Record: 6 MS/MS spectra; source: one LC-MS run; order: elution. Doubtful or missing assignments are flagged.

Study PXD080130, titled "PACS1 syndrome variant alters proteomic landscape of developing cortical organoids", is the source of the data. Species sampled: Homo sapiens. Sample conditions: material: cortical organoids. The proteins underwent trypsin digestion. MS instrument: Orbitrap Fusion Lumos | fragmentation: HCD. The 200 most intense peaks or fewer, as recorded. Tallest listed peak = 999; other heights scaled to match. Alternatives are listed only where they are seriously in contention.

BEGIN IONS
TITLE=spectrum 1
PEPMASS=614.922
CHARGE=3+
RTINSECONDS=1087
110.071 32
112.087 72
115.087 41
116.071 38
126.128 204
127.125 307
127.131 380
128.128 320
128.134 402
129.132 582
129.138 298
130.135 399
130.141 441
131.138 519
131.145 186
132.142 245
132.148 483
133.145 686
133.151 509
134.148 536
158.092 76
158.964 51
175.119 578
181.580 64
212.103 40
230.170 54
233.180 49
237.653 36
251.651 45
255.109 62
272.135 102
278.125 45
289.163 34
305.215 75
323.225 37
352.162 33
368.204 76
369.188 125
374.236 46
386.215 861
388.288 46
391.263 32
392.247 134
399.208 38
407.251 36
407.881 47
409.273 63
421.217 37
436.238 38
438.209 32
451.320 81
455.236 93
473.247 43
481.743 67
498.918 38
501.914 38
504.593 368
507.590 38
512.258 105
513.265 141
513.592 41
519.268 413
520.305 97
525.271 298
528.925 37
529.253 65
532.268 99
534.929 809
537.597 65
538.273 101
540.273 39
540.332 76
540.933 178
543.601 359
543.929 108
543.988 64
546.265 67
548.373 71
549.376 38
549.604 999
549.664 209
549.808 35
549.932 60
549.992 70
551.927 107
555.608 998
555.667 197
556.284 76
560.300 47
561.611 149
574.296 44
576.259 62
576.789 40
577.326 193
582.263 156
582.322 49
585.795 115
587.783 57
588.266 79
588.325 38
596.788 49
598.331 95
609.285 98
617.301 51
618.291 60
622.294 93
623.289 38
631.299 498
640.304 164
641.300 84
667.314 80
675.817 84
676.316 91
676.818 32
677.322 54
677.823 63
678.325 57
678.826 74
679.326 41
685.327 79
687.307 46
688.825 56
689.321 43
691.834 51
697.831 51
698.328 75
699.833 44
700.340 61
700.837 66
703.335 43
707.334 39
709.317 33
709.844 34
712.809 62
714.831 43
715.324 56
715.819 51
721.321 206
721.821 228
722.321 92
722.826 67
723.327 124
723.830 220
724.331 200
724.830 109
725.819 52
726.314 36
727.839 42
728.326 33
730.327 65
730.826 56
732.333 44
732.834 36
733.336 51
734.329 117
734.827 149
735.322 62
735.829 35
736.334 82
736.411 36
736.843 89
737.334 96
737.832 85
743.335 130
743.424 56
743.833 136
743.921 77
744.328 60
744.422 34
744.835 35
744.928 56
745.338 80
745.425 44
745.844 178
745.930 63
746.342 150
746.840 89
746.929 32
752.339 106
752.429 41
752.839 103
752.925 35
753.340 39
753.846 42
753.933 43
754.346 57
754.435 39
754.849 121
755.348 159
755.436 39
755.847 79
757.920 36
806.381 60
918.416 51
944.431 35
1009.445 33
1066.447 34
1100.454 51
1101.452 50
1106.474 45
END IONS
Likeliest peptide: (tmtpro)-SQGC(cam)S(ph)RETS(ph)PNR
Posterior probability: 98%
Modified residues: a TMTpro tag on the N-terminus, carbamidomethylation on C4, phosphorylation on S5 and phosphorylation on S9
Assignments: 112.087 R-NH3 immonium, 126.128 reporter, 127.125 reporter, 127.131 reporter, 128.128 reporter, 128.134 reporter, 129.132 reporter, 129.138 reporter, 130.135 reporter, 130.141 reporter, 131.138 reporter, 131.145 reporter, 132.142 reporter, 132.148 reporter, 133.145 reporter, 133.151 reporter, 134.148 reporter, 158.092 y1-NH3, 175.119 y1, 272.135 y2-NH3, 289.163 y2, 305.215 tag ion, 368.204 y3-H2O, 369.188 y3-NH3, 386.215 y3, 392.247 b1, 421.217 y7-H3PO4^2, 455.236 y4-H3PO4, 481.743 b6-H3PO4^2, 520.305 b2, 546.265 b7-H3PO4^2, 556.284 y5-H3PO4, 560.300 b3-NH3, 577.326 b3, 582.263 precursor-H3PO4^3, 596.788 b8-H3PO4^2, 685.327 y6-H3PO4, 806.381 b5-H3PO4

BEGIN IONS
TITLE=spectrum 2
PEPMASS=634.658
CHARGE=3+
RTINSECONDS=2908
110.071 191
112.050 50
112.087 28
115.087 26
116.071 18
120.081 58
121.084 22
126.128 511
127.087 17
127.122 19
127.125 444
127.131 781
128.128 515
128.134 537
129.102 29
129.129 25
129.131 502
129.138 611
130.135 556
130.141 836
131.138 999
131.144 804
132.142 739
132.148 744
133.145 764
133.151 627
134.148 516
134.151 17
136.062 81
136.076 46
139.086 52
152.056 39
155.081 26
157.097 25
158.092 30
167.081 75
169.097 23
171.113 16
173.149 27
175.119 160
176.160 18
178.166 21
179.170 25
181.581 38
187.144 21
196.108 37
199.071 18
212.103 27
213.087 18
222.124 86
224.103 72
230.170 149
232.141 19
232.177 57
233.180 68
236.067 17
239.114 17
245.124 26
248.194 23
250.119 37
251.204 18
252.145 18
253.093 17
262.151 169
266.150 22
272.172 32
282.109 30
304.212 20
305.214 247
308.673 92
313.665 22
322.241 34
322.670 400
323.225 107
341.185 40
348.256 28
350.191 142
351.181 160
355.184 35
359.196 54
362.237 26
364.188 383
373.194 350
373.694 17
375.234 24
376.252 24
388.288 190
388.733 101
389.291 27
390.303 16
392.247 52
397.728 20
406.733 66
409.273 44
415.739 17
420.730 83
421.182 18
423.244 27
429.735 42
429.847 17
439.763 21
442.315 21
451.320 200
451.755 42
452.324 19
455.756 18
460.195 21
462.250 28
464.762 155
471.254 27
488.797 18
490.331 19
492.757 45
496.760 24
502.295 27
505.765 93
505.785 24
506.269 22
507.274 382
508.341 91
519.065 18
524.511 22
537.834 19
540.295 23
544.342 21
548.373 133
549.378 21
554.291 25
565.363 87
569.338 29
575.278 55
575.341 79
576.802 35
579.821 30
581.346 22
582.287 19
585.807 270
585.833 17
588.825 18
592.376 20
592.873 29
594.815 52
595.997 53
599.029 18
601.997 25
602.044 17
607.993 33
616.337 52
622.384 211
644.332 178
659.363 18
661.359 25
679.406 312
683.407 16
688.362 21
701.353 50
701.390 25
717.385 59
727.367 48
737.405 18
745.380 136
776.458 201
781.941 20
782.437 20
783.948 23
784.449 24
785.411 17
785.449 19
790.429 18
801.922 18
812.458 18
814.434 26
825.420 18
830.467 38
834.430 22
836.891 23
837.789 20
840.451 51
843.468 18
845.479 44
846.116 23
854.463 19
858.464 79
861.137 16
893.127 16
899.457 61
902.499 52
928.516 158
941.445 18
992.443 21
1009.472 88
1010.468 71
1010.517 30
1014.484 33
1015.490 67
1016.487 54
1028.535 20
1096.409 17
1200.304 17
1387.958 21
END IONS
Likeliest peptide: (tmtpro)-SDHTLTS(ph)PGGGGK(tmtpro)
Posterior probability: 80%
Lower-ranked matches: (tmtpro)-SDHTLT(ph)SPGGGGK(tmtpro) (prob. 20%)
Same sequence; the site is what is uncertain.
Assignments for the leading candidate: 110.071 H immonium, 126.128 reporter, 127.087 internal-PG-CO, 127.122 reporter, 127.125 reporter, 127.131 reporter, 128.128 reporter, 128.134 reporter, 129.129 reporter, 129.131 reporter, 129.138 reporter, 130.135 reporter, 130.141 reporter, 131.138 reporter, 131.144 reporter, 132.142 reporter, 132.148 reporter, 133.145 reporter, 133.151 reporter, 134.148 reporter, 134.151 reporter, 155.081 internal-PG, 212.103 internal-PGG, 239.114 internal-HT, 253.093 internal-DH, 305.214 tag ion, 313.665 b3-H2O^2, 322.670 b3^2, 364.188 b4-H2O^2, 373.194 b4^2, 373.694 b4^2 M+1, 388.733 y6^2, 392.247 b1, 420.730 b5-H2O^2, 423.244 y7-H3PO4^2, 429.735 b5^2, 451.320 y1, 452.324 y1 M+1, 471.254 b6-H2O^2, 490.331 y2-H2O, 507.274 b2, 508.341 y2, 565.363 y3, 601.997 precursor-H3PO4^3, 616.337 a3, 622.384 y4, 644.332 b3, 679.406 y5, 717.385 a4, 727.367 b4-H2O, 745.380 b4, 776.458 y6, 830.467 a5, 840.451 b5-H2O, 845.479 y7-H3PO4, 858.464 b5, 1028.535 b7-H3PO4

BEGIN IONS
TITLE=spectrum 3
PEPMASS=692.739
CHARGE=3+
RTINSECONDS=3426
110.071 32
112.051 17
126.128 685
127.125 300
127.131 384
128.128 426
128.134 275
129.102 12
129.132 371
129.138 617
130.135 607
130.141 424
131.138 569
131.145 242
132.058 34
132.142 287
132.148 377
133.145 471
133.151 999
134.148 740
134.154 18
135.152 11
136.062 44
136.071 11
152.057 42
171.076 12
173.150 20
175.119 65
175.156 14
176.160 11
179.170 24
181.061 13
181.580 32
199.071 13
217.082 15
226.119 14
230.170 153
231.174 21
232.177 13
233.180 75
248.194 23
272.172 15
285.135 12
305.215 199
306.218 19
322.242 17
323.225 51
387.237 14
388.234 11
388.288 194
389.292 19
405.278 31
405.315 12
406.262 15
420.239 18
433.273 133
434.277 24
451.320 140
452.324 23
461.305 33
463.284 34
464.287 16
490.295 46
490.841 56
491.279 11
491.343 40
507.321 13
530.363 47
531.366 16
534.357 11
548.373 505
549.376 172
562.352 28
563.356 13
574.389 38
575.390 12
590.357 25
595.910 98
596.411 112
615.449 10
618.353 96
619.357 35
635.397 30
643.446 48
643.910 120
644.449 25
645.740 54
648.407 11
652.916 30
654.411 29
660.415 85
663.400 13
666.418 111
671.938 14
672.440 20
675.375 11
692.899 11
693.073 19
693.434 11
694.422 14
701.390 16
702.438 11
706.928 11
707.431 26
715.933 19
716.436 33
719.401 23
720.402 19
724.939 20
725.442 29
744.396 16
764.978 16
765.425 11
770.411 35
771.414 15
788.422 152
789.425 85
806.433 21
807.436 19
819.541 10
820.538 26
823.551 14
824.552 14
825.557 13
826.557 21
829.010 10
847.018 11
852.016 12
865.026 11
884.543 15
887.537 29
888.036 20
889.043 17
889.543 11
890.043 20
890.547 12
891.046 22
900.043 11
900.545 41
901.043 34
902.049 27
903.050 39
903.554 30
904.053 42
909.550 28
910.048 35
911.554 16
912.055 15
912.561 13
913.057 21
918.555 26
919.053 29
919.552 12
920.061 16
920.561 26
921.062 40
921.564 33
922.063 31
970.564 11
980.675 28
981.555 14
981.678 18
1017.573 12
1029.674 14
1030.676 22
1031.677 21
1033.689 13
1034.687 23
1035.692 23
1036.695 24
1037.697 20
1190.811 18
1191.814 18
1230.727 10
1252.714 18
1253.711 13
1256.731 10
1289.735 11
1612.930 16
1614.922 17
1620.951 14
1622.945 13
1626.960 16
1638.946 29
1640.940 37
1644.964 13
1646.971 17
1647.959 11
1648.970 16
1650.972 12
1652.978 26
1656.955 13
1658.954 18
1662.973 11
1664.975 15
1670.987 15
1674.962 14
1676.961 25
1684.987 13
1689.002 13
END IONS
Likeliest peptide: (tmtpro)-QGQTS(ph)PIK(tmtpro)PK(tmtpro)
Posterior probability: 99%
Modified residues: a TMTpro tag on the N-terminus, phosphorylation on S5, a TMTpro tag on K8 and a TMTpro tag on K10
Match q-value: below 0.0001
Assignments: 126.128 reporter, 127.125 reporter, 127.131 reporter, 128.128 reporter, 128.134 reporter, 129.132 reporter, 129.138 reporter, 130.135 reporter, 130.141 reporter, 131.138 reporter, 131.145 reporter, 132.142 reporter, 132.148 reporter, 133.145 reporter, 133.151 reporter, 134.148 reporter, 134.154 reporter, 135.152 reporter, 305.215 tag ion, 306.218 tag ion M+1, 405.278 a1, 433.273 b1, 434.277 b1 M+1, 451.320 y1, 452.324 y1 M+1, 490.295 b2, 490.841 y3^2, 491.343 y3^2 M+1, 530.363 y2-H2O, 531.366 y2-H2O M+1, 548.373 y2, 549.376 y2 M+1, 590.357 a3, 595.910 y5^2, 596.411 y5^2 M+1, 618.353 b3, 619.357 b3 M+1, 643.446 internal-PIK(tmtpro), 644.449 internal-PIK(tmtpro) M+1, 701.390 b4-H2O, 715.933 b8-H3PO4^2, 719.401 b4, 720.402 b4 M+1, 788.422 b5-H3PO4, 789.425 b5-H3PO4 M+1, 980.675 y3, 981.678 y3 M+1, 1190.811 y5, 1191.814 y5 M+1

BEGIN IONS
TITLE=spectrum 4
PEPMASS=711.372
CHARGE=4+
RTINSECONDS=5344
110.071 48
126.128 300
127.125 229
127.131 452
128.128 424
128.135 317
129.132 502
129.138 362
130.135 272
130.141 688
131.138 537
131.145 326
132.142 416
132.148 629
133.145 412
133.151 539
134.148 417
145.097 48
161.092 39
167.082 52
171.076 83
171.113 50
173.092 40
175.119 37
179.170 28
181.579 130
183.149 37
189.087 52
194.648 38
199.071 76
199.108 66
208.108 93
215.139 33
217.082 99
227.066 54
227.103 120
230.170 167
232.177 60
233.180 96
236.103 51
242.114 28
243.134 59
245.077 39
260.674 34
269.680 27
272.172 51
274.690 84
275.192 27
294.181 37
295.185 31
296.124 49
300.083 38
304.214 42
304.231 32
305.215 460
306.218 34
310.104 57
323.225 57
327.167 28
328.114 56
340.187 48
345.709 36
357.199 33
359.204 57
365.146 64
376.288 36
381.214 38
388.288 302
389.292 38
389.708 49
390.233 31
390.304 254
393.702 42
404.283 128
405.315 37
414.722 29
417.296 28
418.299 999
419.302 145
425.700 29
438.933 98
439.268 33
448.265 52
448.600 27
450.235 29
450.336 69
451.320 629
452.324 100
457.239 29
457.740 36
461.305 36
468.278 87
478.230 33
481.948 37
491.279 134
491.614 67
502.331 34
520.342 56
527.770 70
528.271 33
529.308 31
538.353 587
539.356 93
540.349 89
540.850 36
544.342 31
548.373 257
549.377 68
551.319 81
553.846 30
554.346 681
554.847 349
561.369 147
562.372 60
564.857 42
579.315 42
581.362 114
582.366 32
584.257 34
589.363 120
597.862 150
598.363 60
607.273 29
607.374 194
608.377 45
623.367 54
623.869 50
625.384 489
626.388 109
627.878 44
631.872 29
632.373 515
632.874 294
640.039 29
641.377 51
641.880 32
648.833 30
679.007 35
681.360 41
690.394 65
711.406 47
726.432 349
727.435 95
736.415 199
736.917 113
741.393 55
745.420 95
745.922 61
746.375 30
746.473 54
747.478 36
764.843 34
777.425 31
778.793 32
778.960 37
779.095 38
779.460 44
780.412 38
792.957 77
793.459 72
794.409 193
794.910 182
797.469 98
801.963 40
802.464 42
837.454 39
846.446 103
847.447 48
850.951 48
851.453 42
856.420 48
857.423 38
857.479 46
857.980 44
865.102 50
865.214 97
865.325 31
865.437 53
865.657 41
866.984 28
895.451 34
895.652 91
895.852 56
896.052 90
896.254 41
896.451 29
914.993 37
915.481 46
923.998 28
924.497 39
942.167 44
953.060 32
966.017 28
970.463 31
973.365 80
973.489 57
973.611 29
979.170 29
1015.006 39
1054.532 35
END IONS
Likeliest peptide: (tmtpro)-IPC(cam)K(tmtpro)SS(ph)PELEDTATSSK(tmtpro)
Posterior probability: 98%
Modified residues: a TMTpro tag on the N-terminus, carbamidomethylation on C3, a TMTpro tag on K4, phosphorylation on S6 and a TMTpro tag on K17
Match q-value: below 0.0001
Assignments: 126.128 reporter, 127.125 reporter, 127.131 reporter, 128.128 reporter, 128.135 reporter, 129.132 reporter, 129.138 reporter, 130.135 reporter, 130.141 reporter, 131.138 reporter, 131.145 reporter, 132.142 reporter, 132.148 reporter, 133.145 reporter, 133.151 reporter, 134.148 reporter, 145.097 internal-TA-CO, 161.092 internal-TS-CO, 171.076 internal-TS-H2O, 173.092 internal-TA, 189.087 internal-TS, 199.071 internal-DT-H2O, 199.108 internal-PE-CO, 215.139 internal-EL-CO, 217.082 internal-DT, 227.066 internal-ED-H2O, 227.103 internal-PE, 243.134 internal-EL, 245.077 internal-ED, 260.674 y2-H2O^2, 269.680 y2^2, 305.215 tag ion, 306.218 tag ion M+1, 340.187 internal-PEL, 390.233 y5-H2O^2, 390.304 a1, 418.299 b1, 419.302 b1 M+1, 451.320 y1, 452.324 y1 M+1, 520.342 y2-H2O, 538.353 y2, 539.356 y2 M+1, 554.346 b4^2, 554.847 b4^2 M+1, 584.257 internal-PELED, 597.862 b5^2, 598.363 b5^2 M+1, 607.374 y3-H2O, 608.377 y3-H2O M+1, 625.384 y3, 626.388 y3 M+1, 632.373 b6-H3PO4^2, 632.874 b6-H3PO4^2 M+1, 681.360 b6^2, 690.394 internal-PC(cam)K(tmtpro), 726.432 y4, 727.435 y4 M+1, 741.393 y11^2, 745.420 b8-H3PO4^2, 745.922 b8-H3PO4^2 M+1, 777.425 internal-PC(cam)K(tmtpro)S, 779.460 y5-H2O, 794.409 b8^2, 794.910 b8^2 M+1, 797.469 y5, 801.963 b9-H3PO4^2, 802.464 b9-H3PO4^2 M+1, 850.951 b9^2, 851.453 b9^2 M+1, 915.481 b10^2, 923.998 b11-H3PO4^2, 924.497 b11-H3PO4^2 M+1, 1015.006 b12-NH3^2

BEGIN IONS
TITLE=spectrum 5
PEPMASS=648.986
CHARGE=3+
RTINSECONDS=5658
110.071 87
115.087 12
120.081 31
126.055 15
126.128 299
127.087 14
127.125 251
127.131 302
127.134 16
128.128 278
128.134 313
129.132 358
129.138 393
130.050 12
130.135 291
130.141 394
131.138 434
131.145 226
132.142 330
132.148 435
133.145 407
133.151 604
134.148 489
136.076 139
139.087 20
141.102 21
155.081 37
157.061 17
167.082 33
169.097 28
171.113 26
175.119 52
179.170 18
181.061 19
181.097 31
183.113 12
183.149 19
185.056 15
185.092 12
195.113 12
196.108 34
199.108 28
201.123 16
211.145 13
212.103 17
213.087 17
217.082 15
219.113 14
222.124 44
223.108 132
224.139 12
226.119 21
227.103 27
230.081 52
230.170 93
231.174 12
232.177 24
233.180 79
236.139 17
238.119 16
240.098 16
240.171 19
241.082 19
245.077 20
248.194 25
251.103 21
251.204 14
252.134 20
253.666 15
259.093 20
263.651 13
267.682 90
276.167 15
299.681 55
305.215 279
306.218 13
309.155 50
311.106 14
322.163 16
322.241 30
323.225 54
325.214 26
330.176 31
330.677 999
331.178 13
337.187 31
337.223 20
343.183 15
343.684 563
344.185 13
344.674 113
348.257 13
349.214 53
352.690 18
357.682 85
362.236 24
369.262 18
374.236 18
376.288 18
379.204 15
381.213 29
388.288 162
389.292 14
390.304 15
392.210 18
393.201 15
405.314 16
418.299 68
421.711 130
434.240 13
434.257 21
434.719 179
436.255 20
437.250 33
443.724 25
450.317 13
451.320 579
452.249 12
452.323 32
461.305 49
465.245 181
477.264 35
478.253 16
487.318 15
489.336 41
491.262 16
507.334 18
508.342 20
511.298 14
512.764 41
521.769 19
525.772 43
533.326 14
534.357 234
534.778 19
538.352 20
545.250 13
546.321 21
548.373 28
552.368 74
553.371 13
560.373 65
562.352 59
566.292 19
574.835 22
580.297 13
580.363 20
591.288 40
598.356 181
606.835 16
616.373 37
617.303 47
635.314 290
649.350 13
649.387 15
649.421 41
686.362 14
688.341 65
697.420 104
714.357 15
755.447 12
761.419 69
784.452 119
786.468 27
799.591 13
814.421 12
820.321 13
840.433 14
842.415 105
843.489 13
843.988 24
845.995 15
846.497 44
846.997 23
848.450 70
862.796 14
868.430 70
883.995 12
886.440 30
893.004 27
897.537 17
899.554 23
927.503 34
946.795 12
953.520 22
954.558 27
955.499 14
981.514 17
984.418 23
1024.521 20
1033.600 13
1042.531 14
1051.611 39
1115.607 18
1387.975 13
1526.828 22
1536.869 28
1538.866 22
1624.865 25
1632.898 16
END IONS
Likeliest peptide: (tmtpro)-C(cam)TS(ph)PPGLSYM(ox)K(tmtpro)
Posterior probability: 99%
Modified residues: a TMTpro tag on the N-terminus, carbamidomethylation on C1, phosphorylation on S3, oxidation on M10 and a TMTpro tag on K11
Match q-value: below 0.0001
Assignments: 126.128 reporter, 127.125 reporter, 127.131 reporter, 127.134 reporter, 128.128 reporter, 128.134 reporter, 129.132 reporter, 129.138 reporter, 130.135 reporter, 130.141 reporter, 131.138 reporter, 131.145 reporter, 132.142 reporter, 132.148 reporter, 133.145 reporter, 133.151 reporter, 134.148 reporter, 136.076 Y immonium, 252.134 internal-PPG, 267.682 y2-CH4SO^2, 299.681 y2^2, 305.215 tag ion, 306.218 tag ion M+1, 349.214 y3-CH4SO^2, 381.213 y3^2, 437.250 a1, 451.320 y1, 452.249 internal-PPGLS, 452.323 y1 M+1, 465.245 b1, 534.357 y2-CH4SO, 566.292 b2, 574.835 y8-CH4SO^2, 598.356 y2, 606.835 y8^2, 635.314 b3-H3PO4, 697.420 y3-CH4SO, 761.419 y3, 784.452 y4-CH4SO, 848.450 y4, 886.440 b6-H3PO4, 897.537 y5-CH4SO, 954.558 y6-CH4SO, 984.418 b6, 1051.611 y7-CH4SO, 1115.607 y7

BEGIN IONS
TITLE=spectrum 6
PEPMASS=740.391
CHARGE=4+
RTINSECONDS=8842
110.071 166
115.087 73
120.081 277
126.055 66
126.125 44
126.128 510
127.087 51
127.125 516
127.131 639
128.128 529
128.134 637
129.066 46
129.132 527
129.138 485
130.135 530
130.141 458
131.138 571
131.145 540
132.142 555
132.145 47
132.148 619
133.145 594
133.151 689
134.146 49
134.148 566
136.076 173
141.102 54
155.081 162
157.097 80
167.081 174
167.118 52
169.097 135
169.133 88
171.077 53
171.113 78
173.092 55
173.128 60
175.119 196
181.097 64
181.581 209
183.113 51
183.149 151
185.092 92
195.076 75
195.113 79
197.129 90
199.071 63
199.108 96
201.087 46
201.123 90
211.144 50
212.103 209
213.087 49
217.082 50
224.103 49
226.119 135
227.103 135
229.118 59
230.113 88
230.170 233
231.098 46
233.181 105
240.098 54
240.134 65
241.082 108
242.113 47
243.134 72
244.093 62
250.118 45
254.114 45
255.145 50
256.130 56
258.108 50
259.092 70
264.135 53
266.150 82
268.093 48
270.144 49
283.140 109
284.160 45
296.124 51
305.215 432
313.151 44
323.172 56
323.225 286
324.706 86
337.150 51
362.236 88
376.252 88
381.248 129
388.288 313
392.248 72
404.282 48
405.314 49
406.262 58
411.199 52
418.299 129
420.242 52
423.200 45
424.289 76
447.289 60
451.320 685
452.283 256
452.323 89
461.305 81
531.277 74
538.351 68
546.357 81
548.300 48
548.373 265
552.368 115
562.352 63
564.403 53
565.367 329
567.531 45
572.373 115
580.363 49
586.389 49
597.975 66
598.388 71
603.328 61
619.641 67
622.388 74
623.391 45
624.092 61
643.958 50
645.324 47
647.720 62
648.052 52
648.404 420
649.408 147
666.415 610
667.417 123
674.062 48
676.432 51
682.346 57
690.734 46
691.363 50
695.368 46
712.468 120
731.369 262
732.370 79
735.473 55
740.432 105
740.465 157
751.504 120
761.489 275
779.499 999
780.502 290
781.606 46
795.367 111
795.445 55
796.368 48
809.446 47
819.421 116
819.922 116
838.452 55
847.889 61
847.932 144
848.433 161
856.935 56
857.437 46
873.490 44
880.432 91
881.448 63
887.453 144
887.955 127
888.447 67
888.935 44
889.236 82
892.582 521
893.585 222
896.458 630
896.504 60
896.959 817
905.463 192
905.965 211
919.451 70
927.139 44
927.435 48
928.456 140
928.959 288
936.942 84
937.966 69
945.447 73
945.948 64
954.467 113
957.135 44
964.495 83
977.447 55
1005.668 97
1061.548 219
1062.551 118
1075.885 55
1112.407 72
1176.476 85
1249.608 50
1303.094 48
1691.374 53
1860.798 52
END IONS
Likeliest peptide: (tmtpro)-FITLLLPGGAQTAVRPGS(ph)PSTSTM(ox)R
Posterior probability: 75%
Lower-ranked matches: (tmtpro)-FITLLLPGGAQT(ph)AVRPGSPSTSTM(ox)R (prob. 10%); something else (prob. 15%)
Same sequence; the site is what is uncertain.
Assignments for the leading candidate: 120.081 F immonium, 126.125 reporter, 126.128 reporter, 127.125 reporter, 127.131 reporter, 128.128 reporter, 128.134 reporter, 129.132 reporter, 129.138 reporter, 130.135 reporter, 130.141 reporter, 131.138 reporter, 131.145 reporter, 132.142 reporter, 132.145 reporter, 132.148 reporter, 133.145 reporter, 133.151 reporter, 134.146 reporter, 134.148 reporter, 175.119 y1, 212.103 y3^2, 283.140 internal-PGGA, 305.215 tag ion, 381.248 internal-LLPG, 411.199 internal-PGGAQ, 423.200 y3, 424.289 a1, 452.283 b1, 565.367 b2, 648.404 b3-H2O, 649.408 b3-H2O M+1, 666.415 b3, 667.417 b3 M+1, 731.369 y7-CH4SO, 732.370 y7-CH4SO M+1, 751.504 a4, 761.489 b4-H2O, 779.499 b4, 780.502 b4 M+1, 795.367 y7, 796.368 y7 M+1, 892.582 b5, 893.585 b5 M+1, 928.456 y19-H3PO4^2, 928.959 y19-H3PO4^2 M+1, 945.447 y19-CH4SO^2, 945.948 y19-CH4SO^2 M+1, 977.447 y19^2, 1005.668 b6